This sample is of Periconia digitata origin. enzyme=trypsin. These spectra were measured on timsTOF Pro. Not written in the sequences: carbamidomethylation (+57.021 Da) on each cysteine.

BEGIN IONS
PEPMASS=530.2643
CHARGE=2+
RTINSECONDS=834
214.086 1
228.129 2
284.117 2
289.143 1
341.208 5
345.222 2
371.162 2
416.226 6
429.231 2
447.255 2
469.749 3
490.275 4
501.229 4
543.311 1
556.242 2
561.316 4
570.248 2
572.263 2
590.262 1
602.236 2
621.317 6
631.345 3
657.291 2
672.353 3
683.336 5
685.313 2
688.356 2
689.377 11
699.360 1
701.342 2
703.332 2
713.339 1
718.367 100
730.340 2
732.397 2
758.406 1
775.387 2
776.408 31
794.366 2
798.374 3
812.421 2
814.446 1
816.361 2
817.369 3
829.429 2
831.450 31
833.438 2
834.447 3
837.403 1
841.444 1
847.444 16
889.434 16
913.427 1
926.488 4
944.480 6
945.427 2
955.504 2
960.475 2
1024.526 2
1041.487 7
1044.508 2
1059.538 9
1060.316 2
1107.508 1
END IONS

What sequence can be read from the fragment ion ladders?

The neutral mass of the precursor (m/z 530.2643, 2+) is 1058.514 Da.

Take water plus a proton (19.018) as the start and read the y series from the C-terminus:
y? 490.275: +471.257 = an open gap
y? 561.316: +71.041 = A
y? 689.377: +128.061 = Q
y? 776.408: +87.031 = S
y? 847.444: +71.036 = A
y? 944.480: +97.036 = P
Remainder from the last y ion to MH+: 115.04 = D

b-ion series, N-terminus onward, starting at 1.007 (a proton):
b? 284.117: +283.110 = an open gap
b? 371.162: +87.045 = S
b? 570.248: +199.086 = tentatively A + Q, order unknown
b? 683.336: +113.088 = L/I
b? 913.427: +230.091 = tentatively E + T, or M + V, order unknown
The whole peptide (MH+ - H2O) lies 128.08 above the last b ion, matching K

Combined: DPASQAL{230.091}K. These steps give only the mass of each gap. Leu and Ile weigh the same, so both are written L.

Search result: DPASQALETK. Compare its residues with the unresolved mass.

Gap 230.091 -> ET (230.090)
Its calculated mass is 1058.524 Da, and the precursor gives 1058.514.

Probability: 0.99
What each peak is:
  490.275 y4
  561.316 y5
  689.377 y6
  776.408 y7
  847.444 y8
  944.480 y9
  284.117 b3
  371.162 b4
  570.248 b6
  683.336 b7
  913.427 b9
  543.311 y5-H2O
  672.353 y6-NH3
  758.406 y7-H2O
  829.429 y8-H2O
  926.488 y9-H2O
  794.366 b8-H2O